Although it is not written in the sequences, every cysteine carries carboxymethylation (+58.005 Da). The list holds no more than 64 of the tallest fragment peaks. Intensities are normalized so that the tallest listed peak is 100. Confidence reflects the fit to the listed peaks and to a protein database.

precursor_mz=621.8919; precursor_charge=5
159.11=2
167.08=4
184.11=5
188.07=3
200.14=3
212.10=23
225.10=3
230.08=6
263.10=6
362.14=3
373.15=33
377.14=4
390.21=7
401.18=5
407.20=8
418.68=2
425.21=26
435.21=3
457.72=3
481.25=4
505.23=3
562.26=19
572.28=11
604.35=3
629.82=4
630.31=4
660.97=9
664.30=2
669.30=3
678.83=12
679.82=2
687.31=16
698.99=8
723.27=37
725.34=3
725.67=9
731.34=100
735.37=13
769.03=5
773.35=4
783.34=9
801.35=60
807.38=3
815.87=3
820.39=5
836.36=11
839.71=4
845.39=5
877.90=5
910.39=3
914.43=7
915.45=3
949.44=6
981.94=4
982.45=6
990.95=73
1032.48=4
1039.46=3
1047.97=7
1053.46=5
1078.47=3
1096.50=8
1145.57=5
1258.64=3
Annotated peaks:
| m/z | ion |
|---|---|
| 390.21 | y3 +NTR |
| 505.23 | y4 +D |
| 562.26 | y5 +G |
| 723.27 | y6 +C |
| 362.14 | y6++ |
| 836.36 | y7 +L |
| 418.68 | y7++ |
| 949.44 | y8 +L |
| 1078.47 | y9 +E |
| 820.39 | y13++ |
| 877.90 | y14++ +D |
| 990.95 | y16++ +PE |
| 660.97 | y16+++ |
| 1047.97 | y17++ +N |
| 698.99 | y17+++ |
| 1096.50 | y18++ +P |
| 731.34 | y18+++ |
| 769.03 | y19+++ +L |
| 845.39 | y21+++ +DN |
| 225.10 | b2 +HS |
| 425.21 | b4 +TV |
| 572.28 | b5 +F |
| 687.31 | b6 +D |
| 801.35 | b7 +N |
| 401.18 | b7++ |
| 914.43 | b8 +L |
| 457.72 | b8++ |
| 981.94 | y16-H2O++ |
| 982.45 | y16-NH3++ |
| 1039.46 | y17-NH3++ |
| 407.20 | b4-H2O |
| 669.30 | b6-H2O |
| 783.34 | b7-H2O |
| 773.35 | a7 |
| 184.11 | PN-CO internal |
| 212.10 | PN internal |
| 230.08 | DN internal |
| 263.10 | FD internal |
| 377.14 | FDN internal |
Proposed sequence: HSTVFDNLPNPEDRKNYELLCGDNTR
Match confidence: firm, 99%
Modified residues: only the fixed ones | Calculated monoisotopic mass: 3104.4258 Da | Precursor error: -0.9 ppm | Share of listed intensity explained: 80% | Bonds covered: 17 of 25 | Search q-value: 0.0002 | Residues whose order the peaks leave open: H1-S2, T3-V4, P11-E12, R14-Y17, N24-R26

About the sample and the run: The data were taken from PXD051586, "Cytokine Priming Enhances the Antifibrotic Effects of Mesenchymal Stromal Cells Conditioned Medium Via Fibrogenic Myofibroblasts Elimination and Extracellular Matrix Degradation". The sample was taken from Homo sapiens. Protease for the digest: trypsin. Acquisition instrument: Orbitrap Fusion.